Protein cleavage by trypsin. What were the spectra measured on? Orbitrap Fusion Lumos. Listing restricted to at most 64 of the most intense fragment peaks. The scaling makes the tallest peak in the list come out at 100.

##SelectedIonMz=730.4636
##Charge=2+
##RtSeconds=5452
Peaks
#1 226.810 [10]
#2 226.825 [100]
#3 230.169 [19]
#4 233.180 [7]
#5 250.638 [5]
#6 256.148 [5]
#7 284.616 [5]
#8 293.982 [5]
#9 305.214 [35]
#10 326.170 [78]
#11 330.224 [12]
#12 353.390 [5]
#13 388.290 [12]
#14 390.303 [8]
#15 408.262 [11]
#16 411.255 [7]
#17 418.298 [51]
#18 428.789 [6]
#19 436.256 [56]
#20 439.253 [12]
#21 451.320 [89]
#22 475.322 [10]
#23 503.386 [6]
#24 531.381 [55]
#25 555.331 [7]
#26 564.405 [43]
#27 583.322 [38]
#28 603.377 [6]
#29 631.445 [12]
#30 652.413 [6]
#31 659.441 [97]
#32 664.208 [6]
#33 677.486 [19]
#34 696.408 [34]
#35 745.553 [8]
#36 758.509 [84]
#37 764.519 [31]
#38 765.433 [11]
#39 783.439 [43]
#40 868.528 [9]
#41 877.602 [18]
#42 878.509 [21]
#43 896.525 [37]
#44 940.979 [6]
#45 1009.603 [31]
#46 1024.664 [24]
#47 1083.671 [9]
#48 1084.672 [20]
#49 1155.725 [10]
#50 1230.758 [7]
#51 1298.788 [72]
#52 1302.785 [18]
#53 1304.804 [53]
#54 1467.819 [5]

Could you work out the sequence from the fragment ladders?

Given a precursor m/z of 730.4636 and a charge of 2+, the neutral mass equals 1458.913 Da.

With water plus a proton (19.018) as the starting point, the y ladder from the C-terminus reads:
y1 451.320: +432.302 = K(+304.21)
y2 564.405: +113.085 = L/I
y3 677.486: +113.081 = L/I
y4 764.519: +87.033 = S
y5 877.602: +113.083 = L/I
y6 1024.664: +147.062 = F
Remainder from the last y ion to MH+: 435.26 = M with the terminal +304.21

b ladder from the N-terminus, baseline proton = 1.007:
b1 436.256: +435.249 = M with the terminal +304.21
b2 583.322: +147.066 = F
b3 696.408: +113.086 = L/I
b4 783.439: +87.031 = S
b5 896.525: +113.086 = L/I
b6 1009.603: +113.078 = L/I
Final b -> MH+ less water: 432.31 = K(+304.21)

Result: [+304.2071]-MFLSLLK[+304.2071], 1458.913 Da (calculated). These steps cannot tell L from I.

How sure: confident, 99%
What each peak is: 305.214 cleaved tag, 408.262 a_1, 436.256 b_1, 451.320 y_1, 555.331 a_2, 564.405 y_2, 583.322 b_2, 677.486 y_3, 696.408 b_3, 764.519 y_4, 765.433 b_4-18, 783.439 b_4, 868.528 a_5, 877.602 y_5, 878.509 b_5-18, 896.525 b_5, 1009.603 b_6, 1024.664 y_6